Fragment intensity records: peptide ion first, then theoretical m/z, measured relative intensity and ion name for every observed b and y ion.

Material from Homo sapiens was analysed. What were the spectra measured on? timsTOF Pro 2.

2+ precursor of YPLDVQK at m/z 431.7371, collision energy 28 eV
(261.123,56) [b2] (275.171,65) [y2] (374.240,60) [y3]
(489.234,43) [b4] (489.267,36) [y4] (602.351,100) [y5]
(699.404,84) [y6]

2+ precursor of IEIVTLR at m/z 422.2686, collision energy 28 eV
(243.134,10) [b2] (288.203,14) [y2] (356.218,6) [b3]
(389.251,34) [y3] (488.319,38) [y4] (556.334,18) [b5]
(601.403,100) [y5] (730.446,33) [y6]

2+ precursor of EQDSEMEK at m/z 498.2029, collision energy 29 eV
(258.108,10) [b2] (276.155,20) [y2] (373.135,4) [b3]
(407.196,94) [y3] (460.167,14) [b4] (536.238,45) [y4]
(589.210,8) [b5] (623.271,79) [y5] (720.250,12) [b6]
(738.297,100) [y6] (866.356,7) [y7]

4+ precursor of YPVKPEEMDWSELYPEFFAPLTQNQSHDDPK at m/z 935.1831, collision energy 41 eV
(261.123,36) [b2] (474.219,80) [y4] (638.289,66) [b10²⁺]
(681.805,62) [b11²⁺] (690.331,34) [y12²⁺] (802.869,84) [b13²⁺]
(843.425,74) [b7] (872.918,79) [y15²⁺] (985.966,100) [y17²⁺]
(1067.497,72) [y18²⁺]

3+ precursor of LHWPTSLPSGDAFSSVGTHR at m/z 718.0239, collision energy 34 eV
(251.150,22) [b2] (312.178,12) [y2] (328.677,27) [y6²⁺]
(413.226,13) [y3] (418.227,45) [b7²⁺] (437.230,100) [b3]
(445.728,25) [y8²⁺] (466.753,12) [b8²⁺] (470.247,65) [y4]
(481.246,35) [y9²⁺] (510.269,24) [b9²⁺] (567.270,22) [y11²⁺]
(569.315,20) [y5] (596.293,26) [b11²⁺] (631.812,11) [b12²⁺]
(635.330,5) [b5] (656.347,28) [y6] (659.313,62) [y13²⁺]
(705.346,28) [b13²⁺] (715.855,13) [y14²⁺] (722.362,12) [b6]
(743.379,60) [y7] (748.862,24) [b14²⁺] (759.371,6) [y15²⁺]
(835.446,15) [b7] (858.421,62) [y17²⁺] (890.448,32) [y8]
(932.499,6) [b8] (951.461,13) [y18²⁺] (961.485,5) [y9]
(1076.512,5) [y10] (1133.533,5) [y11] (1262.616,15) [b12]
(1317.618,5) [y13]

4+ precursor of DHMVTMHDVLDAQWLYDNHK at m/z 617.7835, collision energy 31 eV
(253.093,31) [b2] (257.124,17) [y4²⁺] (338.656,34) [y5²⁺]
(384.134,32) [b3] (395.198,13) [y6²⁺] (398.215,29) [y3]
(426.678,26) [b7²⁺] (483.202,11) [b4] (484.192,73) [b8²⁺]
(513.242,24) [y4] (533.726,28) [b9²⁺] (584.250,21) [b5]
(587.786,30) [y9²⁺] (590.268,27) [b10²⁺] (647.781,62) [b11²⁺]
(676.305,100) [y5] (683.300,40) [b12²⁺] (701.841,5) [y11²⁺]
(715.290,19) [b6] (747.329,28) [b13²⁺] (789.389,25) [y6]
(840.369,20) [b14²⁺] (896.911,5) [b15²⁺] (967.376,5) [b8]
(975.468,38) [y7] (1066.444,12) [b9]

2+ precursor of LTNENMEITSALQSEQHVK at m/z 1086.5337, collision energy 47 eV
(458.225,52) [b4] (511.299,57) [y4] (572.267,43) [b5]
(640.341,57) [y5] (703.308,41) [b6] (727.373,72) [y6]
(832.351,50) [b7] (968.516,100) [y8] (1126.585,83) [y10]
(1227.633,22) [y11] (1340.717,78) [y12]

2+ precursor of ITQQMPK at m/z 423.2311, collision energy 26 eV
(215.139,18) [b2] (244.166,28) [y2] (375.206,25) [y3]
(471.256,8) [b4] (503.265,26) [y4] (602.297,15) [b5]
(631.323,65) [y5] (732.371,100) [y6]

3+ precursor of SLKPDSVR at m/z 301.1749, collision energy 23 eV
(274.187,30) [y2] (361.219,97) [y3] (476.246,28) [y4]
(573.299,100) [y5] (701.394,32) [y6]